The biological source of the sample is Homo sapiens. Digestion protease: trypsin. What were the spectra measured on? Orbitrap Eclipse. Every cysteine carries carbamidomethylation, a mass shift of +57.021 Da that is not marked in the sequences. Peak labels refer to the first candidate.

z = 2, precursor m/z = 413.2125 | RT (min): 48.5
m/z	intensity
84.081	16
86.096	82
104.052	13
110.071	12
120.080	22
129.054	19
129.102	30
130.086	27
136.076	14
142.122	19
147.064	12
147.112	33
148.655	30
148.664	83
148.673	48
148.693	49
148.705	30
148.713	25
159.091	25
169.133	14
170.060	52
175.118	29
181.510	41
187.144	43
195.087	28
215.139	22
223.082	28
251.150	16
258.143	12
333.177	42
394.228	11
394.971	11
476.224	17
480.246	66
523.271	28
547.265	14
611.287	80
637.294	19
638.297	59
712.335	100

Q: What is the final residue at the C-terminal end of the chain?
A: Lysine (K).

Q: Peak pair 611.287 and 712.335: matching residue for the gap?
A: The peaks are 101.048 apart, matching threonine (T) with residue mass 101.048.

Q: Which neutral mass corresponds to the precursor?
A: The calculation (m/z − 1.00728) × 2 returns 824.410 Da.

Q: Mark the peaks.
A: y1 147.112, y3 333.177, y4 480.246, y5 611.287, y6 712.335, b2 215.139, y1-H2O 129.102, y1-NH3 130.086, y2-H2O 258.143, a2 187.144, imm(K-NH3) 84.081, imm(L/I) 86.096, imm(M) 104.052, imm(F) 120.080

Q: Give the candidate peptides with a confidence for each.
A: LTMFGEK
Confidence: 0.99
Competing matches: -